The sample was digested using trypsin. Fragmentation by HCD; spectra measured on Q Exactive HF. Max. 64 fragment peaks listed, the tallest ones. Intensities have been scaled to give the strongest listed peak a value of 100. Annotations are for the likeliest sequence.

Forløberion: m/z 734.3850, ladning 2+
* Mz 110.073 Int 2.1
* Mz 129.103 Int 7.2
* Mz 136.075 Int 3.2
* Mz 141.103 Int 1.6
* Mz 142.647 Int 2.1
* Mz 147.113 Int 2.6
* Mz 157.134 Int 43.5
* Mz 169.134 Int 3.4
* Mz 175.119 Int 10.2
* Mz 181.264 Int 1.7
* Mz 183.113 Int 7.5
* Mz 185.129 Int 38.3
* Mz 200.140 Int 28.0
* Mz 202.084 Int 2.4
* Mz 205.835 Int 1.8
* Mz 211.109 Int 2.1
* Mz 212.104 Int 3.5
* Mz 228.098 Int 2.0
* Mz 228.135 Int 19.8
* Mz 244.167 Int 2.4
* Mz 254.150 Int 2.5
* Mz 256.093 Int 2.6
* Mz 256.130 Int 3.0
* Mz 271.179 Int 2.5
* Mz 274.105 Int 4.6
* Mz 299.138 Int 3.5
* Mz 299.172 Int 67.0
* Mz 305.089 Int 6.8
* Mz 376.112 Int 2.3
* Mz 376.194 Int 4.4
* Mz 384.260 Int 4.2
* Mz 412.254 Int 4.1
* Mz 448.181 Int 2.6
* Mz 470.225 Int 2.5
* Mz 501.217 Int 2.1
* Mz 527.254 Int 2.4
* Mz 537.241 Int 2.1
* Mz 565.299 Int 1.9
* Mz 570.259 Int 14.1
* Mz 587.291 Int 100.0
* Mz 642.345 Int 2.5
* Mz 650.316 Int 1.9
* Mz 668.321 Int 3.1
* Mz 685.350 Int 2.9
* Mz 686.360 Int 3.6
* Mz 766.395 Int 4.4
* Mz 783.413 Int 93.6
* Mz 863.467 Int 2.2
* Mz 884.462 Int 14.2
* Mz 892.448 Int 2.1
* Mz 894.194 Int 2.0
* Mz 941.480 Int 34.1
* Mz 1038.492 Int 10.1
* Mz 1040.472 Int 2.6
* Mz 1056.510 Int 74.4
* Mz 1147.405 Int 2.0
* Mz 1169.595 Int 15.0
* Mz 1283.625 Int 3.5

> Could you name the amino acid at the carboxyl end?
Arginine, i.e. R.

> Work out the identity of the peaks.
175.119,y1
376.194,y3
587.291,y5
686.360,y6
783.413,y7
884.462,y8
941.480,y9
1056.510,y10
1169.595,y11
1283.625,y12
185.129,b2
299.172,b3
412.254,b4
685.350,b7
570.259,y5-NH3
1038.492,y10-H2O
668.321,b7-NH3
863.467,b9-H2O
157.134,a2
271.179,a3
384.260,a4
200.140,LN-CO internal
202.084,NS internal
212.104,PN internal
228.135,LN internal
256.093,N(deam)GT-H2O internal
256.130,GTP internal
274.105,N(deam)GT internal
299.138,PNS internal

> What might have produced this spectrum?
{"ALNLN(deam)GTPVPNSNR": "firm, 99%"}